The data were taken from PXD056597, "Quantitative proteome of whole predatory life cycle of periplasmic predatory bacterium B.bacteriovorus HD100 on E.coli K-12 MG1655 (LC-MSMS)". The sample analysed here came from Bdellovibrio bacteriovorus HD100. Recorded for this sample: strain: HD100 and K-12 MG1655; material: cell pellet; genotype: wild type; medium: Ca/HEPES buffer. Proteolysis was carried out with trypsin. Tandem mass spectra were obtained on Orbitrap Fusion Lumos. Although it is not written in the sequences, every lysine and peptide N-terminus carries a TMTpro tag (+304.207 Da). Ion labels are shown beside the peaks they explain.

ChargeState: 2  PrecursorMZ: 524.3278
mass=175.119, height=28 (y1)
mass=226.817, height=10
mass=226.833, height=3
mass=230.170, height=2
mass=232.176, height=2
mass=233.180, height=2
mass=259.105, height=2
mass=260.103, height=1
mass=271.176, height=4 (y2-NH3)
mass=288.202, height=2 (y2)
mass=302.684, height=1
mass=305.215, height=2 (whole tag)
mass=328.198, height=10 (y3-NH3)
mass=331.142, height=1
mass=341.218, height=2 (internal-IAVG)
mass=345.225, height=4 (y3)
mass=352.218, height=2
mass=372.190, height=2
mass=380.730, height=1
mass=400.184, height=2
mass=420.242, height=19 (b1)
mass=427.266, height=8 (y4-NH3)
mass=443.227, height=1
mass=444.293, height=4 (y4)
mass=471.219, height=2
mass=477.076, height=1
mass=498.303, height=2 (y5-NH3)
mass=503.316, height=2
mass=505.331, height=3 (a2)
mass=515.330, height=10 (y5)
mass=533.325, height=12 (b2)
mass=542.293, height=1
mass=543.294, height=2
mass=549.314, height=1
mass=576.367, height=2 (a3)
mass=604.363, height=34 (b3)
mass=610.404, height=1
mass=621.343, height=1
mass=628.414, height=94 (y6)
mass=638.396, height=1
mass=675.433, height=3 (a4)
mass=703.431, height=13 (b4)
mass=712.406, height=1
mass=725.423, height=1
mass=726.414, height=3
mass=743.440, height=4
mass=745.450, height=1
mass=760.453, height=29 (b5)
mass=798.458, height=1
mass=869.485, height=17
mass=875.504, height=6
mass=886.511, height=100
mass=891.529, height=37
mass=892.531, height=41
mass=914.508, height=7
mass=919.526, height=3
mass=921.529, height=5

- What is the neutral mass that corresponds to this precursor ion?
  (m/z − 1.00728) × 2 = 1046.641 Da.

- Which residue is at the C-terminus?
  R, that is, arginine.

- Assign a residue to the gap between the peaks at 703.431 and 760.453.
  The gap is 57.022, which matches glycine (G), residue mass 57.021.

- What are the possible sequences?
  DIAVGIR
Conf.: confident